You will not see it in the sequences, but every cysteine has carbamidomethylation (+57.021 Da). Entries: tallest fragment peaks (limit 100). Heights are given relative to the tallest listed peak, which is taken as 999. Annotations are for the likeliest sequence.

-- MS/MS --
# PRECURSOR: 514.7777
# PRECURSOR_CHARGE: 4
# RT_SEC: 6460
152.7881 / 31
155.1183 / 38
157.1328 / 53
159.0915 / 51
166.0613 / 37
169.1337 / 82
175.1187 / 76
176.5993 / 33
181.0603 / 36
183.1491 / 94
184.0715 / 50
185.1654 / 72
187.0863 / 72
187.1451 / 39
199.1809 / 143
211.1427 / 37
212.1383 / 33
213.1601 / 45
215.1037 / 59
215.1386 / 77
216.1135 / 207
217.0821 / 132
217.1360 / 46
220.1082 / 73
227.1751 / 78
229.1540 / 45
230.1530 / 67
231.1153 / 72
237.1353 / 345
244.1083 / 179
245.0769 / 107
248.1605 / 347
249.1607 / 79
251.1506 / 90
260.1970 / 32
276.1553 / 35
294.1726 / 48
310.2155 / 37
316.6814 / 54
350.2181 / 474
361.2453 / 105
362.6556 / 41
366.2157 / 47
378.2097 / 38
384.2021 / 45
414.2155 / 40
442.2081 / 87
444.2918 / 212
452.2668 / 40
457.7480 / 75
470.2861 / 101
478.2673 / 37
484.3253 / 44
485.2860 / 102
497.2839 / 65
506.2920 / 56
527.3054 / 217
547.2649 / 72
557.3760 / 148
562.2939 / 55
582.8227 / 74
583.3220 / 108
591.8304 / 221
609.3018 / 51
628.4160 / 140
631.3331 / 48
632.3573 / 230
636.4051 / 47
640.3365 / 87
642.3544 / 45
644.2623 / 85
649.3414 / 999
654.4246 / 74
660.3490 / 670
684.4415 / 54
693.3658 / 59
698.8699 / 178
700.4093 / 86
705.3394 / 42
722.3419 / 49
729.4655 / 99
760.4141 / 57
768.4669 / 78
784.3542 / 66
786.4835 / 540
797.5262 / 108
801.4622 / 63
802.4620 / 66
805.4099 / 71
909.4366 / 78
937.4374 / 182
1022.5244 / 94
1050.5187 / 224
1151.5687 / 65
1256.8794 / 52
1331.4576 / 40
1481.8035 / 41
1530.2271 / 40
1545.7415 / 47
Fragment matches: y2-H2O (230.15), b2 (237.14), y2 (248.16), internal-PVL (310.22), b3 (350.22), y3 (361.25), internal-HLY (414.22), y8²⁺ (470.29), y9²⁺ (527.31), y5 (557.38), y10-H2O²⁺ (582.82), y10-NH3²⁺ (583.32), y10²⁺ (591.83), a5 (632.36), y6-H2O (636.41), y11-H2O²⁺ (640.34), y11²⁺ (649.34), y6 (654.42), b5 (660.35), y12²⁺ (698.87)
First choice: VHLYFVDENERPPVLTK, 0.99
Mods: none
Chemical formula: C95H146N24O27
Calculated monoisotopic mass: 2055.0789 Da
Error: +1.3 ppm
Explained intensity: 43%
Backbone bonds with an ion: 11 of 16
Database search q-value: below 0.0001
Protein: Sulfide dehydrogenase, flavoprotein subunit (fccB', O66600)
Position in protein: 214-230
Species: Aquifex aeolicus
Measured neutral mass: 2055.082 Da
Stretches of unproven order: V1-H2, Y4-F5, E10-R11, P13-V14, T16-K17

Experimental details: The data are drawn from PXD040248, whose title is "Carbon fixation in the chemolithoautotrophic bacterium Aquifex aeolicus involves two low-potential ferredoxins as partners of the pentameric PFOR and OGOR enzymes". Source species: Aquifex aeolicus. Recorded for this sample: strain: VF5; material: cells; medium: SME mineral medium with thiosulfate under H2/CO2; time: late exponential phase; extract: total protein extract (5% SDS), S-Trap digestion. Enzyme: trypsin. The mass spectrometer used was Q Exactive, with HCD as the fragmentation method.